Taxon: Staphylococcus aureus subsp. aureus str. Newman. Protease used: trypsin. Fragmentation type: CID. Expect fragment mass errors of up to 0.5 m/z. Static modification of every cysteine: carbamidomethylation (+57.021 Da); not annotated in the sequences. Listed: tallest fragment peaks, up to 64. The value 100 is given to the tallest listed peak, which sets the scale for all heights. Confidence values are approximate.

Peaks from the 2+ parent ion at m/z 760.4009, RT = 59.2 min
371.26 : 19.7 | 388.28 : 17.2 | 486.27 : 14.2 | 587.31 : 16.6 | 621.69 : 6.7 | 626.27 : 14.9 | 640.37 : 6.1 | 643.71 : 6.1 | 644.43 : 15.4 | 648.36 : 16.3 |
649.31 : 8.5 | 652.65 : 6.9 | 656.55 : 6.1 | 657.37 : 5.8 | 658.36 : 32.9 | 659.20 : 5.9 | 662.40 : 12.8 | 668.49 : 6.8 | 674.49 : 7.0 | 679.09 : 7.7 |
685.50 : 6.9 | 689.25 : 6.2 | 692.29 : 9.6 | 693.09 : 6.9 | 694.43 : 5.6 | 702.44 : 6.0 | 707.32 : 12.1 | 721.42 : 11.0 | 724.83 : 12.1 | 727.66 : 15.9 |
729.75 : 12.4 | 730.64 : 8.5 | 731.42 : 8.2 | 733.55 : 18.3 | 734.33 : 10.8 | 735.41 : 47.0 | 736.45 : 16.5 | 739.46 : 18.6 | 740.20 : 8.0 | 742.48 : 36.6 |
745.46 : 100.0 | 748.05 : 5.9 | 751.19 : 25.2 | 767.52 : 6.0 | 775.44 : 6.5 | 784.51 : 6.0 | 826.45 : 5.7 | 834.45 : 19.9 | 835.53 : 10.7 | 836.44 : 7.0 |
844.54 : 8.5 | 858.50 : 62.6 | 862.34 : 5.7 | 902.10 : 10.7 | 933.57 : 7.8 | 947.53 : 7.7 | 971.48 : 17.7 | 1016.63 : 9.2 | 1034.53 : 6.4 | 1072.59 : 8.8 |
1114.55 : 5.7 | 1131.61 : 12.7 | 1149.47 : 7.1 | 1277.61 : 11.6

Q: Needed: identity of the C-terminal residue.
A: Residue: arginine (R).

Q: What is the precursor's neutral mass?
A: The neutral mass is 1518.787 Da, from (m/z − 1.00728) × 2.

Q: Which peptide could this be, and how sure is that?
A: VSSSSTIISATDPVR
Confidence: 0.99

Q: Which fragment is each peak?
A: 371.26 [y3], 486.27 [y4], 587.31 [y5], 658.36 [y6], 745.46 [y7], 858.50 [y8], 971.48 [y9], 1072.59 [y10], 662.40 [b7], 775.44 [b8], 862.34 [b9], 933.57 [b10], 1034.53 [b11], 1149.47 [b12], 640.37 [y6-H2O], 644.43 [b7-H2O], 844.54 [b9-H2O], 1016.63 [b11-H2O], 1131.61 [b12-H2O], 834.45 [a9], 659.20 [y6 iso1]

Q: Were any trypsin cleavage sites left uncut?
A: There are none.